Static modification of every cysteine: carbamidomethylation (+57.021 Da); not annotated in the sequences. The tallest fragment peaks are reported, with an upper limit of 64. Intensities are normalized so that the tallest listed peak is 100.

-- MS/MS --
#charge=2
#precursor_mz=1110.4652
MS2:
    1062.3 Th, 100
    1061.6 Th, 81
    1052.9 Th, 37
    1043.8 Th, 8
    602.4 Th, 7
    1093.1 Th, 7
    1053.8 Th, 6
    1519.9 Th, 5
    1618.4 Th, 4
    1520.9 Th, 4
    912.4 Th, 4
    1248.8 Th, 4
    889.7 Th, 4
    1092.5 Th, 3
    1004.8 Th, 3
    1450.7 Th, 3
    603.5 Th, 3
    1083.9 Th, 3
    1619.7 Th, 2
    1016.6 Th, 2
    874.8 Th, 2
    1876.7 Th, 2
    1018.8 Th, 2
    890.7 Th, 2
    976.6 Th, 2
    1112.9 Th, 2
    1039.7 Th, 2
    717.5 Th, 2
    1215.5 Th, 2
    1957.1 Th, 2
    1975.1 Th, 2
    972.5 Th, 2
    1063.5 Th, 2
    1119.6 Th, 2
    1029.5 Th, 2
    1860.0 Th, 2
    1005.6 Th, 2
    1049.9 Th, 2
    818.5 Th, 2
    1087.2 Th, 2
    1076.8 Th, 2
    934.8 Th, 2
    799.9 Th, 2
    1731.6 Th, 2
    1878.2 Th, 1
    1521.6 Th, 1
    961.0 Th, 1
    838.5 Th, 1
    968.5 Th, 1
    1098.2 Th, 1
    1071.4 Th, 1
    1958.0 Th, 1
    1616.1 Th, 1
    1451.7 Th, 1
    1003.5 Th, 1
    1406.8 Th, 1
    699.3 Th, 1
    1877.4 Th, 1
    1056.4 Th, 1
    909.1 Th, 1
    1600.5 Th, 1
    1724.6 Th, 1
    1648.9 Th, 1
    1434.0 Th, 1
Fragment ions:
y5	602.4
y6	717.5
y8	889.7
y8 iso1	890.7
b9	972.5
y18-H3PO4++	976.6
b10-H3PO4	1003.5
y18-H2O++	1016.6
y9	1018.8
precursor-H3PO4++	1061.6
y10	1119.6
y11	1248.8
y13	1450.7
y13 iso1	1451.7
y14-H3PO4	1519.9
y15-H3PO4	1648.9
b18-H3PO4	1876.7
b18-H2O	1957.1
b18	1975.1
Sequence: IGESSES[Phospho]SDETEATDLKDAR (possible); or IGESS[Phospho]ESSDETEATDLKDAR (unlikely); or IGES[Phospho]SESSDETEATDLKDAR (unlikely); or IGESSESS[Phospho]DETEATDLKDAR (unlikely)
These differ only in where the modification sits.
Protein: K(+) efflux antiporter 1, chloroplastic (KEA1, Q9ZTZ7); Protein positions: 114-133; Measured neutral mass: 2218.916 Da

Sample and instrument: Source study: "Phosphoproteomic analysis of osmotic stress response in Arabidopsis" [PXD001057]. Sample: Arabidopsis thaliana. Data were collected on LTQ Orbitrap. Fragments were measured at unit resolution, so match them within 0.5 m/z.